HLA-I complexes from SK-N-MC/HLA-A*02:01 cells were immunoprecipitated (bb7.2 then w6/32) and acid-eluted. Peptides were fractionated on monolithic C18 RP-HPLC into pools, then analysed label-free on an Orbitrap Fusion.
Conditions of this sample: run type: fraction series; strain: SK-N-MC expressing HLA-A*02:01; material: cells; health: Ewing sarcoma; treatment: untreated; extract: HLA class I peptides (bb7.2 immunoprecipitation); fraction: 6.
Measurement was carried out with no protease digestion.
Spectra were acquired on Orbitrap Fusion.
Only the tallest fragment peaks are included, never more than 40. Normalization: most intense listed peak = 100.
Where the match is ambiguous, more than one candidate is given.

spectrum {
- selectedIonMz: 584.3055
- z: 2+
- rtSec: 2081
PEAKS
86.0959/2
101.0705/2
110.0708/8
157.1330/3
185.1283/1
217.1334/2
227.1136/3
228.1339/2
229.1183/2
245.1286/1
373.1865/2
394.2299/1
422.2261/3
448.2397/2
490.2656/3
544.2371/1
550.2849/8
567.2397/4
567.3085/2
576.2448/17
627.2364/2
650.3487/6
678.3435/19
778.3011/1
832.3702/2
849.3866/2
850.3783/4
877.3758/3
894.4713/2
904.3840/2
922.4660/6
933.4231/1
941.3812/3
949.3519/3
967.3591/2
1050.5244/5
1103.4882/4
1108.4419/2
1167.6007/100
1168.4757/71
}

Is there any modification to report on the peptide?
No, none.

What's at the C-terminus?
Valine, symbol V.

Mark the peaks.
y(4)+: 490.2656
b(3)+: 422.2261
b(4)+: 550.2849
b(5)+: 678.3435
b(7)+: 922.4660
b(8)+: 1050.5244
y(2)-H2O+: 228.1339
y(2)-NH3+: 229.1183
a(3)+: 394.2299
a(5)+: 650.3487
a(7)+: 894.4713
prec+: 1167.6007
imm. Q: 101.0705
imm. H: 110.0708

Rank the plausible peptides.
RQHQQPFQV
Confidence: confident, 99%
Runners-up: none found